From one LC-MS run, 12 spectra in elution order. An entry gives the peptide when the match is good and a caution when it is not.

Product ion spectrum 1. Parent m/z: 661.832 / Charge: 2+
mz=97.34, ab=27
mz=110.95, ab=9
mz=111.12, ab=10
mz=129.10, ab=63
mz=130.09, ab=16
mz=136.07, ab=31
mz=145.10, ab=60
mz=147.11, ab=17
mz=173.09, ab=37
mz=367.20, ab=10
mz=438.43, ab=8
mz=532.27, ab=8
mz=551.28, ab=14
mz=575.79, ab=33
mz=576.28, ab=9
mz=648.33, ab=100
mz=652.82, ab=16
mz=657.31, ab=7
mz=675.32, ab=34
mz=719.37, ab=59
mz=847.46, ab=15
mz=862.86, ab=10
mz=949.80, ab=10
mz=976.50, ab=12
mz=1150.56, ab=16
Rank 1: TASSEKAPPSGYK (confidence 0.99)
Fragment annotation: 648.33 y6, 129.10 y1-H2O, 145.10 a2, 719.37 y7, 173.09 b2, 675.32 b7, 575.79 y11²⁺, 136.07 immonium Y, 147.11 y1, 130.09 y1-NH3, 652.82 precursor-H2O²⁺, 847.46 y8, 551.28 y5, 976.50 y9, 367.20 y3, 532.27 y10²⁺

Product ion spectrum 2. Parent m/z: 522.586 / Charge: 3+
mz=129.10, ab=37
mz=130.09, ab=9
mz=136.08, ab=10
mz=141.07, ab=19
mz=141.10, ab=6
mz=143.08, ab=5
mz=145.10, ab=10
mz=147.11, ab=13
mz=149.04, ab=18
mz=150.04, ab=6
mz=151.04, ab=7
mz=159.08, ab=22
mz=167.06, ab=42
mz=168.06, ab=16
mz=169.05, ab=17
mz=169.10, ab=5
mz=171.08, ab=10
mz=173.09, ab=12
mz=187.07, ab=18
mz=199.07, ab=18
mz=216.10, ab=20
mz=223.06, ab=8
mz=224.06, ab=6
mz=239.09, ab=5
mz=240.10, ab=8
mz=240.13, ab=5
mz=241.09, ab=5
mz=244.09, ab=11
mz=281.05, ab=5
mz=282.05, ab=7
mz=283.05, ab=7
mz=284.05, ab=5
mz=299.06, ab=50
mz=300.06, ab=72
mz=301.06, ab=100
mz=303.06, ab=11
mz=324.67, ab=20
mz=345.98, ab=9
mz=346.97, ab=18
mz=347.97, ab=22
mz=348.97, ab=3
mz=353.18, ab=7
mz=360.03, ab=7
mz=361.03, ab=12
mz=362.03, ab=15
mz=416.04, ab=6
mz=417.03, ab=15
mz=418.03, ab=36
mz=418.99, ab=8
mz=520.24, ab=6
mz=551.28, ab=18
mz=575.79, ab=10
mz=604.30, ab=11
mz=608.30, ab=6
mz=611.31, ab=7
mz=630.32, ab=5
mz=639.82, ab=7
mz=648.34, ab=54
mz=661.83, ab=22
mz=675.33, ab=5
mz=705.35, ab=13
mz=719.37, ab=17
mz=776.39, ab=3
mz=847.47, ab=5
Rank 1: GE[Carbamidomethyl]TASSEKAPPSGYK (confidence 0.65)
Fragment annotation: 648.34 y6, 129.10 y1-H2O, 661.83 y13²⁺, 216.10 a2, 324.67 y6²⁺, 551.28 y5, 719.37 y7, 147.11 y1, 244.09 b2, 575.79 y11²⁺, 136.08 immonium Y, 130.09 y1-NH3, 353.18 int(APPS), 611.31 y12²⁺, 630.32 y6-H2O, 847.47 y8

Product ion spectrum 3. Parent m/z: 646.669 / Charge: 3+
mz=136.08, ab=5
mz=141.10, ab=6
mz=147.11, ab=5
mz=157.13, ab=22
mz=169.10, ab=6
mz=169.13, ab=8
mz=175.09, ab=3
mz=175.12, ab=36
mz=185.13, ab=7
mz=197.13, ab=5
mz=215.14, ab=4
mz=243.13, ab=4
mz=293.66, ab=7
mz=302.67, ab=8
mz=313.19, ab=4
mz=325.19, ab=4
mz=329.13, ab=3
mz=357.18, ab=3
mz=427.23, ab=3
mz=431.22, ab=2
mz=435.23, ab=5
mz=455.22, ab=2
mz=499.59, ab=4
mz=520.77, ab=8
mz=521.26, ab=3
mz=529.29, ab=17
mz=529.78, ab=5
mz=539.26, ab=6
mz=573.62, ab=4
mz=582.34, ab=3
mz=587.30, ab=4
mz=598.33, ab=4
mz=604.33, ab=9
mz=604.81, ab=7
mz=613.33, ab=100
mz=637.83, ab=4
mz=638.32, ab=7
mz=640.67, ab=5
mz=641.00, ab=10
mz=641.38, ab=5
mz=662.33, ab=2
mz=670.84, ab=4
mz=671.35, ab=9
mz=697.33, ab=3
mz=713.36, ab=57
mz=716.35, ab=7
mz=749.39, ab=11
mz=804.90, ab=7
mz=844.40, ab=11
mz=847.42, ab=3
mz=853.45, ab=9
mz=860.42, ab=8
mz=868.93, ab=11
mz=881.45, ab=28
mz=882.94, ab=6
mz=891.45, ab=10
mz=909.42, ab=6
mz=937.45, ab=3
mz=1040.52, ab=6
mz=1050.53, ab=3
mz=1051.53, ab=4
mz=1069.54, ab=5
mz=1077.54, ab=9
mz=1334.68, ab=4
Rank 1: AIQERDPAPVQEW[Oxidation]ARR (confidence 0.70)
Fragment annotation: 613.33 y10²⁺, 713.36 b6, 175.12 y1, 881.45 b8, 157.13 a2, 529.29 y8²⁺, 868.93 y14-NH3²⁺, 844.40 y6-NH3, 641.00 precursor-NH3³⁺, 853.45 a8, 604.33 y4, 520.77 y8-NH3²⁺, 169.13 int(PV-CO), 302.67 y4²⁺, 185.13 b2, 804.90 y13-NH3²⁺, 604.81 y10-NH3²⁺, 716.35 y5-NH3, 1040.52 y8-NH3, 141.10 int(PA-CO), 169.10 int(PA), 197.13 int(PV), 640.67 precursor-H2O³⁺, 598.33 b5, 670.84 y11²⁺, 1334.68 b12, 313.19 b3, 587.30 y4-NH3, 325.19 int(PVQ), 357.18 b6²⁺, 662.33 y11-NH3²⁺, 431.22 y6²⁺

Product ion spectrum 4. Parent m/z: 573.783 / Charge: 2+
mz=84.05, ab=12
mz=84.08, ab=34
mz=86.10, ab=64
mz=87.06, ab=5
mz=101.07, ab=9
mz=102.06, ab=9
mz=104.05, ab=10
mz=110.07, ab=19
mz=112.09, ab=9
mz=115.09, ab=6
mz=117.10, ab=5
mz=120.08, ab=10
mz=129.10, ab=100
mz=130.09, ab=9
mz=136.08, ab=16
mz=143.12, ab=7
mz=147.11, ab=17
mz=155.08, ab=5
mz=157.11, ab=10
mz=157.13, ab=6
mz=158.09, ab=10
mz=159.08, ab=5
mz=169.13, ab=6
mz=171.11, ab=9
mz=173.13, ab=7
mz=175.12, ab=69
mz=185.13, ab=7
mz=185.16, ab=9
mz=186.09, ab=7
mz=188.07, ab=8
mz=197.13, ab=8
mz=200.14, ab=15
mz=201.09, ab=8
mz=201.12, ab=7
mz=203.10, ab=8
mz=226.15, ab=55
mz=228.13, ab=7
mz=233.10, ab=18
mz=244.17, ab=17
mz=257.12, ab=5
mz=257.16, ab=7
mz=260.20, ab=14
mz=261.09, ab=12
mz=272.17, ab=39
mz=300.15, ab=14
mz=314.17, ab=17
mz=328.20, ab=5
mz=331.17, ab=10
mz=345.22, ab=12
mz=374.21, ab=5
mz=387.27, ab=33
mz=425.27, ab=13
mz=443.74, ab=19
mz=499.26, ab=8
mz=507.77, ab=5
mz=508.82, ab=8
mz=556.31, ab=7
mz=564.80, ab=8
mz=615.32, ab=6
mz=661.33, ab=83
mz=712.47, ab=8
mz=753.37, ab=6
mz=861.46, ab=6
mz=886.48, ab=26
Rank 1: MEPKPYEPR (confidence 0.95)
Fragment annotation: 661.33 y5, 175.12 y1, 272.17 y2, 84.08 immonium K-NH3, 886.48 y7, 443.74 y7²⁺, 233.10 a2, 136.08 immonium Y, 84.05 immonium E-H2O, 261.09 b2, 158.09 y1-NH3, 104.05 immonium M, 331.17 y5²⁺, 157.11 y1-H2O, 112.09 immonium R-NH3, 102.06 immonium E, 499.26 y8-H2O²⁺, 615.32 int(PKPYE)

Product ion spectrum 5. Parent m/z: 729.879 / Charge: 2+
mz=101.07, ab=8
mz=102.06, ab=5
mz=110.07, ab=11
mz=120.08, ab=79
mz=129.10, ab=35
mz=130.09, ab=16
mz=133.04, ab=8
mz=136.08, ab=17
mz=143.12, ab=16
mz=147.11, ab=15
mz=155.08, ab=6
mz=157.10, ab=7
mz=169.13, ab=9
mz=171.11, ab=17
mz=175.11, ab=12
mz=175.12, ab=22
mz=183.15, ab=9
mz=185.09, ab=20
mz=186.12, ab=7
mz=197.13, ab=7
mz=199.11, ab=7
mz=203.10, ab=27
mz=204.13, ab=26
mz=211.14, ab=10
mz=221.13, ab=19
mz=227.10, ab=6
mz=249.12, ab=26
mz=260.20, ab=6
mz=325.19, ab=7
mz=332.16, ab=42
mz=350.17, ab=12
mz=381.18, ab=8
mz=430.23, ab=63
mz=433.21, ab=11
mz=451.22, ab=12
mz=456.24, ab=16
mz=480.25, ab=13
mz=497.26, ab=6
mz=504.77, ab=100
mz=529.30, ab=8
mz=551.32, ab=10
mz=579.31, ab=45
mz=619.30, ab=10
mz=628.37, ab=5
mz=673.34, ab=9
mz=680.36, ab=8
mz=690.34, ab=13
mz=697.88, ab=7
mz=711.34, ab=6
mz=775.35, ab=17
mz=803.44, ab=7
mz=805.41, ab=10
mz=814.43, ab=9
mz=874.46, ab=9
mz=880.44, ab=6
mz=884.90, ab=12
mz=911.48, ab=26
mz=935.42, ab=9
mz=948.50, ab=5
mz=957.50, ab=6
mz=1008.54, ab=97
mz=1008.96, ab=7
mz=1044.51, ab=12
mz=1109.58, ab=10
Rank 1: LPVQM[Oxidation]AIADRTLD (confidence 0.70)
Fragment annotation: 690.34 y6, 211.14 b2, 619.30 y5, 183.15 a2, 874.46 y8, 673.34 y12²⁺, 101.07 immonium Q, 697.88 precursor-CH4SO²⁺, 957.50 y9-CH4SO

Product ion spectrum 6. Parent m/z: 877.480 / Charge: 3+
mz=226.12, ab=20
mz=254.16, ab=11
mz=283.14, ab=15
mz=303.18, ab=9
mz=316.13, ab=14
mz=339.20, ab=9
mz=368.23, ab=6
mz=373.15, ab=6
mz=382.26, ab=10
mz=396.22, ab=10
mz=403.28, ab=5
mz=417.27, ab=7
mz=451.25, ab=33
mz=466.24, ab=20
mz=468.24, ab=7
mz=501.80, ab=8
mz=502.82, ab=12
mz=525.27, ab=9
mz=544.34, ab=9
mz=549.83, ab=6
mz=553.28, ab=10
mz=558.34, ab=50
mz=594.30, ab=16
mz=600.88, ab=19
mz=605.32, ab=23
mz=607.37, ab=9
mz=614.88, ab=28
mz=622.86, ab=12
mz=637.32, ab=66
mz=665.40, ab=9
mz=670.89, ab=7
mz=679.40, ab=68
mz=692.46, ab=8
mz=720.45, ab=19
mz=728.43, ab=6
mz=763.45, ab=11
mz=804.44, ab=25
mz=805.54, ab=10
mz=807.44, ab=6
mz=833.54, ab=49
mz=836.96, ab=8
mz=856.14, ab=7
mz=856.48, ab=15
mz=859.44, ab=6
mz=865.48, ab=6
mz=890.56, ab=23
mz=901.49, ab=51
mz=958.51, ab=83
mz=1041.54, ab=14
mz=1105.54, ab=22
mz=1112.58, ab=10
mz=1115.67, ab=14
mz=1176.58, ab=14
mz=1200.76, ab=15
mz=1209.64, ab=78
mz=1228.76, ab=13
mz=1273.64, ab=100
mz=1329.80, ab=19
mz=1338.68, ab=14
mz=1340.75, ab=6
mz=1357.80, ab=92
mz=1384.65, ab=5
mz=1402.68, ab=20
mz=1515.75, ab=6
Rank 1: PRKPQIIGPQIEPAM[Oxidation]GPPLQYQR (confidence 0.99)
Fragment annotation: 1273.64 y11, 1357.80 b12, 958.51 y8, 1209.64 y11-CH4SO, 679.40 b12²⁺, 637.32 y11²⁺, 901.49 y7, 558.34 b10²⁺, 833.54 b7, 451.25 y7²⁺, 614.88 b11²⁺, 804.44 y6, 890.56 b8, 605.32 y11-CH4SO²⁺, 1105.54 y9, 1402.68 y12, 226.12 int(PQ), 466.24 y3, 720.45 b6, 1329.80 a12, 594.30 y4, 1200.76 a11, 283.14 int(GPQ), 1041.54 y9-CH4SO, 1176.58 y10, 316.13 int(PAM[Oxidation]), 1115.67 b10, 1338.68 y12-CH4SO, 1228.76 b11, 254.16 b2, 763.45 b14²⁺, 1112.58 y10-CH4SO, 396.22 int(IGPQ), 805.54 a7, 553.28 y9²⁺, 382.26 b3, 607.37 b5, 303.18 y2, 339.20 int(PQI), 692.46 a6, 836.96 b15²⁺, 417.27 b7²⁺, 670.89 b12-NH3²⁺, 468.24 int(PQIE), 865.48 b16²⁺, 373.15 int(PAM[Oxidation]G), 1515.75 y13, 549.83 b10-NH3²⁺, 1384.65 y12-H2O

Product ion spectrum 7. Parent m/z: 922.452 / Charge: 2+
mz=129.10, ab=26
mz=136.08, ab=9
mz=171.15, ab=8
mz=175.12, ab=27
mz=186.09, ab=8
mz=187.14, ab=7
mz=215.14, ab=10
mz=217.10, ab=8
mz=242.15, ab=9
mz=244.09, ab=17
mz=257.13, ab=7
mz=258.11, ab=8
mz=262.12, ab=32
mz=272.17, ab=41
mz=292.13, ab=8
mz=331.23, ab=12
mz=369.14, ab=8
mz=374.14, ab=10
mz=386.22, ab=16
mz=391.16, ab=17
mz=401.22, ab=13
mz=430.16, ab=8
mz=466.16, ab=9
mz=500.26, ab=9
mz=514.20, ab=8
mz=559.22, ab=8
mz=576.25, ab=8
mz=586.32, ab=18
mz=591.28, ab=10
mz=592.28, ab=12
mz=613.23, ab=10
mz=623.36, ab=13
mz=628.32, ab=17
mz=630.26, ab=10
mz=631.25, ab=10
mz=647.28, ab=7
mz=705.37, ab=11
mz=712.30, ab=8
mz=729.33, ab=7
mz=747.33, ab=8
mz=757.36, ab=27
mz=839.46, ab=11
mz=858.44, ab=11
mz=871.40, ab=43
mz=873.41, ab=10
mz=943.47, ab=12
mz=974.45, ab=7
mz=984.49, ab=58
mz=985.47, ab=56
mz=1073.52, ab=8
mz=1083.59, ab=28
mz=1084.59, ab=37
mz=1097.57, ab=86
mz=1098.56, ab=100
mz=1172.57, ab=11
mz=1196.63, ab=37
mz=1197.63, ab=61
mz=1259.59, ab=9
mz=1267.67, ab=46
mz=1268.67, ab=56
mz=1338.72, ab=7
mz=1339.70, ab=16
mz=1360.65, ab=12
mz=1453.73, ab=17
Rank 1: unassigned

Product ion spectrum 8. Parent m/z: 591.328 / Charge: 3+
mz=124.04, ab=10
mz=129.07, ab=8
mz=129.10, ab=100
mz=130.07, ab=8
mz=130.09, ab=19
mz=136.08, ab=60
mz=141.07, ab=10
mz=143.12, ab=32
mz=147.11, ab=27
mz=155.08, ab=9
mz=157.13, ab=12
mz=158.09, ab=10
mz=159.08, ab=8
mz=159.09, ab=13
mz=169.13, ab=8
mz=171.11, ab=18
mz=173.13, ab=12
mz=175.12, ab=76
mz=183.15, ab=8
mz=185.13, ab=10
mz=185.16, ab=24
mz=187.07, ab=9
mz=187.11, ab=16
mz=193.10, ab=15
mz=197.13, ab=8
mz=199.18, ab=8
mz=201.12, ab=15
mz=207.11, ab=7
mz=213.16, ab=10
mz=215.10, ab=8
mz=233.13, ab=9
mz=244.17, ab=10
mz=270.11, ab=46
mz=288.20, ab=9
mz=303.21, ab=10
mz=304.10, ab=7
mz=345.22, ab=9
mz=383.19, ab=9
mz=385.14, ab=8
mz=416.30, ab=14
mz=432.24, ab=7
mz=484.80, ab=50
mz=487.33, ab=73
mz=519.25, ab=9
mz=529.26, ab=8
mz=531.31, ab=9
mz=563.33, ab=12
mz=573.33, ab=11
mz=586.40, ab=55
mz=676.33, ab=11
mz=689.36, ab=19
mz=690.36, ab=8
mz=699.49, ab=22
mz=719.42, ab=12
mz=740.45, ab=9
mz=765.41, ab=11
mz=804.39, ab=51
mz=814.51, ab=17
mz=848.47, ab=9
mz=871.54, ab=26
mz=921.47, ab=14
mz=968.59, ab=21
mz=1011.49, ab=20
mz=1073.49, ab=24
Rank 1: DVELVAGKGTEVIDGLR picked at isotope +1 (confidence 0.30)
Fragment annotation: 175.12 y1, 187.11 a2, 158.09 y1-NH3, 288.20 y2, 345.22 y3, 215.10 b2

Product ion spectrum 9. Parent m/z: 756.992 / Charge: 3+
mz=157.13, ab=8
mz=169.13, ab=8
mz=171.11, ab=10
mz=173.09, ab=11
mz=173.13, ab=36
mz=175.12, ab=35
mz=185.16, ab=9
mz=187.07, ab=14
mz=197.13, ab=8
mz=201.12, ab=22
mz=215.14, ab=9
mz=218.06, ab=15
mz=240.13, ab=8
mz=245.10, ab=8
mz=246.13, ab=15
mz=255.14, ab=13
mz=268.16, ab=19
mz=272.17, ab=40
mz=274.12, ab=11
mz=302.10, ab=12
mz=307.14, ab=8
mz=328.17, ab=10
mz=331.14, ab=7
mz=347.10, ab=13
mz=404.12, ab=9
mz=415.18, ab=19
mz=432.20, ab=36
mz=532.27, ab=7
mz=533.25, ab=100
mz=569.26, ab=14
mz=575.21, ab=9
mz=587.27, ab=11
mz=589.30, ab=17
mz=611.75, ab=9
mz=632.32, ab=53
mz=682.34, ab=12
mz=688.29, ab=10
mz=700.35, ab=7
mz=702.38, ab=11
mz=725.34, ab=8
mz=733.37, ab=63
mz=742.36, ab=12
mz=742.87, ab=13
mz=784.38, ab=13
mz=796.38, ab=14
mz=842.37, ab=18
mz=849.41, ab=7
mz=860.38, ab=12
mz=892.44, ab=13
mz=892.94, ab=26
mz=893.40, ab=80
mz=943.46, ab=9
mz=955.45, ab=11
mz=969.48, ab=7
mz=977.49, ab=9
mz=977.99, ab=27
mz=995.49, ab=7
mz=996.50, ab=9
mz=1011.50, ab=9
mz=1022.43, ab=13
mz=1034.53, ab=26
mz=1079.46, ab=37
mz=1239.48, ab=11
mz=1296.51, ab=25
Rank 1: ATIN[Deamidated]GELC[Carbamidomethyl]IGC[Carbamidomethyl]GEC[Carbamidomethyl]TVTC[Carbamidomethyl]PR (confidence 0.95)
Fragment annotation: 533.25 y4, 893.40 y7, 733.37 y6, 632.32 y5, 272.17 y2, 1079.46 y9, 173.13 int(TV-CO), 432.20 y3, 175.12 y1, 1296.51 y11, 201.12 int(TV), 268.16 b3-H2O, 415.18 y3-NH3, 842.37 b8-H2O, 246.13 int(LC[Carbamidomethyl]-CO), 218.06 int(GC[Carbamidomethyl]), 187.07 int(GE), 569.26 b6-H2O, 347.10 int(C[Carbamidomethyl]GE), 1022.43 y8, 255.14 y2-NH3, 682.34 b7-H2O, 302.10 int(N[Deamidated]GE), 860.38 b8, 173.09 b2, 274.12 int(LC[Carbamidomethyl]), 587.27 b6, 1239.48 y10, 955.45 b9-H2O, 171.11 int(IG), 404.12 int(GC[Carbamidomethyl]GE), 215.14 int(TI), 197.13 int(TI-H2O), 331.14 int(C[Carbamidomethyl]IG), 700.35 b7

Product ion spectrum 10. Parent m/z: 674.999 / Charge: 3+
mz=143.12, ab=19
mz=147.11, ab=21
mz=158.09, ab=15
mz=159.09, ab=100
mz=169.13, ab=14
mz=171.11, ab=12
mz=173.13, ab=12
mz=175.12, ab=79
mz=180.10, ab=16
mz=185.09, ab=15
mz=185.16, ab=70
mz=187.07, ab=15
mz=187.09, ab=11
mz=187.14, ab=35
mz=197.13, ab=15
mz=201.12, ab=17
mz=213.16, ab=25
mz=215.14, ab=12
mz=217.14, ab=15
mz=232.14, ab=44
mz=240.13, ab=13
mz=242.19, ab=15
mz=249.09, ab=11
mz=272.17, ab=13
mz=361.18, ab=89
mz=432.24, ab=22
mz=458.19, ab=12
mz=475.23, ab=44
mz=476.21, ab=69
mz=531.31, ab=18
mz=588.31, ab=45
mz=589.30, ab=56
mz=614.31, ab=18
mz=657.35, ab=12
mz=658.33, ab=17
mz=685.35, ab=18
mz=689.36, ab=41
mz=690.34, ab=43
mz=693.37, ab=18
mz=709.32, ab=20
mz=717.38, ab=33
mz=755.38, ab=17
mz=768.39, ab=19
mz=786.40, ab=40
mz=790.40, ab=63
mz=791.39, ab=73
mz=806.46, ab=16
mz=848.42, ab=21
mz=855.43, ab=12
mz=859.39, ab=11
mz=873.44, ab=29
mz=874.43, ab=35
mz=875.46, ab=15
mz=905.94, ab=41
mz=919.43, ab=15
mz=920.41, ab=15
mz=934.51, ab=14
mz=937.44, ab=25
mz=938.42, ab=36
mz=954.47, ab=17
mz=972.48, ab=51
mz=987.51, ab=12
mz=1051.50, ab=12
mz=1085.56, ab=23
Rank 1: LKGEGEATWLM[Oxidation]TTIN[Deamidated]EGR (confidence 0.90)
Fragment annotation: 159.09 immonium W, 361.18 y3, 175.12 y1, 791.39 y7, 476.21 y4, 589.30 y5, 972.48 b9, 232.14 y2, 690.34 y6, 786.40 b8, 938.42 y8, 187.14 int(TI-CO), 874.43 y8-CH4SO, 1085.56 b10, 768.39 b8-H2O, 685.35 b7, 614.31 b6, 954.47 b9-H2O, 658.33 b12-H2O²⁺, 242.19 b2, 158.09 y1-NH3, 920.41 y8-H2O, 197.13 int(TI-H2O), 187.07 int(GE), 987.51 y9-CH4SO, 215.14 int(TI), 1051.50 y9, 249.09 int(M[Oxidation]T)

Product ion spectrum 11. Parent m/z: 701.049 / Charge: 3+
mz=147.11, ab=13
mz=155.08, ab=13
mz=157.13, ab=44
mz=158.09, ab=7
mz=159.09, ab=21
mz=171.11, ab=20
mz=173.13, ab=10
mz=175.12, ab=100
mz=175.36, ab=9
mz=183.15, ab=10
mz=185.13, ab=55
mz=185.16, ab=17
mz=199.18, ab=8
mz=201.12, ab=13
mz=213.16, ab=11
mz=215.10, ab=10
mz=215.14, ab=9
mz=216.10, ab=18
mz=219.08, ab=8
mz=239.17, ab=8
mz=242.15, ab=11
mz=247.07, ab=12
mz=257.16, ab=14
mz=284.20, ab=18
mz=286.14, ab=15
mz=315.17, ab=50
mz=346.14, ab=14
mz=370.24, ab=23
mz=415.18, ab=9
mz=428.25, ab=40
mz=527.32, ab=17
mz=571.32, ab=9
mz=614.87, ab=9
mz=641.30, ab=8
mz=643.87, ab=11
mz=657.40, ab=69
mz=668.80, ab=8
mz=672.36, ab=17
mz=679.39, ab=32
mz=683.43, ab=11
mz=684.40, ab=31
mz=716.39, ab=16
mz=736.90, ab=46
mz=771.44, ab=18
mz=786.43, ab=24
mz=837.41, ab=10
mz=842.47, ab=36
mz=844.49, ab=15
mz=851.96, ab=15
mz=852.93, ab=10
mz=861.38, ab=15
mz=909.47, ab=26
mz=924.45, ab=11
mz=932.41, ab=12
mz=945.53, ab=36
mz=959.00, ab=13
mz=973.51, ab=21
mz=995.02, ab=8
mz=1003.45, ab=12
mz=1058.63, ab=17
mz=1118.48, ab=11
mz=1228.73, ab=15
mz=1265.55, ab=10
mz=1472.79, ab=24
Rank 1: IAVDMVN[Deamidated]EGLITKEEAVLR (confidence 0.90)
Fragment annotation: 175.12 y1, 185.13 b2, 736.90 y13²⁺, 157.13 a2, 945.53 y8, 679.39 y12²⁺, 909.47 y16²⁺, 1472.79 y13, 786.43 y14²⁺, 370.24 y3-NH3, 171.11 int(AV), 284.20 b3, 1058.63 y9, 185.16 int(VL-CO), 716.39 y6, 1228.73 y11, 286.14 int(AVD), 851.96 y15²⁺, 844.49 y7, 346.14 int(VDM), 959.00 y17²⁺, 247.07 int(DM), 213.16 int(VL), 215.10 int(VD), 614.87 y11²⁺, 215.14 int(IT), 415.18 int(N[Deamidated]EGL), 219.08 int(DM-CO), 158.09 y1-NH3

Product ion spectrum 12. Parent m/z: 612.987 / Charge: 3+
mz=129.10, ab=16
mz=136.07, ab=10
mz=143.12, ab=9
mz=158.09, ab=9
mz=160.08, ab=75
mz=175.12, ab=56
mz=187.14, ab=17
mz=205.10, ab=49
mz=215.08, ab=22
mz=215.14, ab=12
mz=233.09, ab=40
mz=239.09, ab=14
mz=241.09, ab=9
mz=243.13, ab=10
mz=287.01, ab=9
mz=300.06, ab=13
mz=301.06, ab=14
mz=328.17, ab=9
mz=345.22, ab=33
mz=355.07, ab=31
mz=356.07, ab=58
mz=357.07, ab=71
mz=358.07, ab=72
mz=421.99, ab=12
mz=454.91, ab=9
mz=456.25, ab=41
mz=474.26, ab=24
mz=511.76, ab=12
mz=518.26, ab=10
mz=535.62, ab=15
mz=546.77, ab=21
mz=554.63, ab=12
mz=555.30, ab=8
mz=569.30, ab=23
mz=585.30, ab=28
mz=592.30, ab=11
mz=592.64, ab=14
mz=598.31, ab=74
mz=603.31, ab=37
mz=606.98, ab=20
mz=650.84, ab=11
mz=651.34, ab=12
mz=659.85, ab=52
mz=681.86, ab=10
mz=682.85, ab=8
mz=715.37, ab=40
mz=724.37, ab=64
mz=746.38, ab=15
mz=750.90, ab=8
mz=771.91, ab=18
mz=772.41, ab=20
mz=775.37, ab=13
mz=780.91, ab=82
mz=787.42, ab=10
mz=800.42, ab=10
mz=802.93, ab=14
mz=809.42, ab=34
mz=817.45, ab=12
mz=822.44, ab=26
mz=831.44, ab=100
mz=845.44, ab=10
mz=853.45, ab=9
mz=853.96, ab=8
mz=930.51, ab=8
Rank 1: none found

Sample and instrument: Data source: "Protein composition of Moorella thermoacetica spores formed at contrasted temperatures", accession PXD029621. The biological material was derived from Moorella thermoacetica ATCC 39073. Experimental condition: strain: ATCC 39073; material: spores; treatment: sporulation at 55 °C; medium: meat liver agar; extract: total spore protein extract. Enzyme used for proteolysis: trypsin. MS2 spectra: HCD, acquired on Exactive Plus.